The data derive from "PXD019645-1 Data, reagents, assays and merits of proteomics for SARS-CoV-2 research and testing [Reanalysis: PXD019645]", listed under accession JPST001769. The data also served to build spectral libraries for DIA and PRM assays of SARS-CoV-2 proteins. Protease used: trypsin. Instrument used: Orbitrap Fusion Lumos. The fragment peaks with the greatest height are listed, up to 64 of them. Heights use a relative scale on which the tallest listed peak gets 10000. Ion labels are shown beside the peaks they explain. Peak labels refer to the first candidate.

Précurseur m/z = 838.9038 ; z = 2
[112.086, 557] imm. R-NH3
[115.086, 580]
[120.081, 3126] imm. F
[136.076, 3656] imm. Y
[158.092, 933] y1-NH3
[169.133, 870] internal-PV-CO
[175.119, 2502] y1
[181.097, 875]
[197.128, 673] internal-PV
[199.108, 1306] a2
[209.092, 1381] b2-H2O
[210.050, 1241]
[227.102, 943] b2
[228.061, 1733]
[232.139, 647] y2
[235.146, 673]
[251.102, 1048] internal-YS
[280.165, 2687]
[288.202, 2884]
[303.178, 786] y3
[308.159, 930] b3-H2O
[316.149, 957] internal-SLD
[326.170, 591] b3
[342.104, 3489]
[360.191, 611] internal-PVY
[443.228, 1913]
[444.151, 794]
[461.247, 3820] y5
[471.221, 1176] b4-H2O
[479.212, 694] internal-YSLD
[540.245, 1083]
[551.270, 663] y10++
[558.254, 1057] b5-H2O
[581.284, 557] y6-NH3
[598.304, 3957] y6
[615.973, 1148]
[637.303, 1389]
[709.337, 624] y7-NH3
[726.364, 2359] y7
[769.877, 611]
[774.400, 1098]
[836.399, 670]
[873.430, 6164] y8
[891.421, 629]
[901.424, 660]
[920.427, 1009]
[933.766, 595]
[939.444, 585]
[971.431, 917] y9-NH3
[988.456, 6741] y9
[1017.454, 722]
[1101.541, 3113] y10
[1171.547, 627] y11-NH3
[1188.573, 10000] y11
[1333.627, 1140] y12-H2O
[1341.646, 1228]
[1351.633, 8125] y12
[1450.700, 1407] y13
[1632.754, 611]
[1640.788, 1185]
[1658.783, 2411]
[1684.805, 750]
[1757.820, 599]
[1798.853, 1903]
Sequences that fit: {"EPVYSLDFQHGTAGR": "secure"}
Modifications: none; Molecular formula: C74H109N21O24; Mass error: -1.4 ppm; Explained intensity: 68%; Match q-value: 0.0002; Order not shown by the fragments: E1-P2, G11-T12